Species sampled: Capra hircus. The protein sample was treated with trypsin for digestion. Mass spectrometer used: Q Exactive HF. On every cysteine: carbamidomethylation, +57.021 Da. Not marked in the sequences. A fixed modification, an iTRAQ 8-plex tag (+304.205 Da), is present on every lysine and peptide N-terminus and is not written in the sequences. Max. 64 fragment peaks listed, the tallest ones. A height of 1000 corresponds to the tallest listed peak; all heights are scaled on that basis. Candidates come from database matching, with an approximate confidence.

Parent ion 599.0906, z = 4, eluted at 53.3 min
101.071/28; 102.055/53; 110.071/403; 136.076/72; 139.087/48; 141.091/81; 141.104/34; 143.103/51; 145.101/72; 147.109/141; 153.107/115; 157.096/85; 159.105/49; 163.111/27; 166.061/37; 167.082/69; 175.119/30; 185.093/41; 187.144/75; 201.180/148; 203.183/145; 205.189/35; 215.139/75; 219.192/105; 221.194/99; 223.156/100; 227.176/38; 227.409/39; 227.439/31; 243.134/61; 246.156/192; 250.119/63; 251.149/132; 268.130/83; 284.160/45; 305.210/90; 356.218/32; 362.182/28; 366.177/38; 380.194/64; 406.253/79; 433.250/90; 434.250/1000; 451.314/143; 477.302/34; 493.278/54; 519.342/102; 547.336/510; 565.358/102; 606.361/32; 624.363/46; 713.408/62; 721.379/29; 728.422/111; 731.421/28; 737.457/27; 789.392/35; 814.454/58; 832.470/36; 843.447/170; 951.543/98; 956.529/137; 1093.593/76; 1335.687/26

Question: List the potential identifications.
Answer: ELPSTLLELHLDYNK (firm)

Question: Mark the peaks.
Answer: E immonium 102.055, H immonium 110.071, Y immonium 136.076, PS-CO internal 157.096, PS-H2O internal 167.082, PS internal 185.093, TL-CO internal 187.144, TL internal 215.139, LH-CO internal 223.156, LL internal 227.176, LE internal 243.134, LH internal 251.149, whole tag 305.210, LLE internal 356.218, ELH-H2O internal 362.182, HLD internal 366.177, ELH internal 380.194, a1 406.253, b1 434.250, y1 451.314, LELH internal 493.278, a2 519.342, b2 547.336, y2 565.358, b4-H2O 713.408, y3 728.422, b4 731.421, b5-H2O 814.454, b5 832.470, y4 843.447, y5 956.529, y6 1093.593

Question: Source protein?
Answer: Asporin (ASPN, A0A452ESI2), residues 228 to 242.

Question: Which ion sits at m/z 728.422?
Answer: The peak at m/z 728.422 belongs to y3, i.e. the last 3 residues (YNK), charge 1+.

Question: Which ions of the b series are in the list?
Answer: b1, b2, b4 and b5.

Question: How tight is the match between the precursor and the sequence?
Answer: Calculated m/z: 599.0939; error: -5.4 ppm.